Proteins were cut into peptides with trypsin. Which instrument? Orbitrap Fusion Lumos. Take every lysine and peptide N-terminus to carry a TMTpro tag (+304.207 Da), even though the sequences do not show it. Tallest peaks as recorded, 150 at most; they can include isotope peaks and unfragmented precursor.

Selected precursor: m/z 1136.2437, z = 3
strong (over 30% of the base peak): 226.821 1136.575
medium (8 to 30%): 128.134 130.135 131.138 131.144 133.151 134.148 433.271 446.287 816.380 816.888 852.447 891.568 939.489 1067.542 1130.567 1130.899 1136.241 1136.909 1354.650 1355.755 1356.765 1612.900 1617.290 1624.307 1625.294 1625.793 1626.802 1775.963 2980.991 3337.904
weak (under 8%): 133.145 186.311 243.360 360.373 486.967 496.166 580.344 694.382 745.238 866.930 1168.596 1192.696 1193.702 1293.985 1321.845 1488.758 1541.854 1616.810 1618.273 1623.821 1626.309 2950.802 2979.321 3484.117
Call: QFNTGSQTADNYYASVYSVDQGVKR (very high, 99%)
Modifications: only the fixed ones
Formula: C137[13C]14H230N36[15N]4O49
Monoisotopic mass: 3405.7086 Da
Error: +0.2 ppm
Intensity explained: 41%
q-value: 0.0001
Marked peaks:
mz,ion
128.134,tag reporter
130.135,tag reporter
131.138,tag reporter
131.144,tag reporter
133.145,tag reporter
133.151,tag reporter
134.148,tag reporter
433.271,b1
446.287,y5++
580.344,b2
694.382,b3
852.447,b5
891.568,y5
939.489,b6
1067.542,b7
1130.567,p-NH3+++
1130.899,p-NH3+++ 13C
1136.241,p+++
1168.596,b8
1192.696,y8
1193.702,y8 13C
1354.650,b10
1355.755,y9
1356.765,y9 13C
1541.854,y11
1612.900,y12
1616.810,b24++
1775.963,y13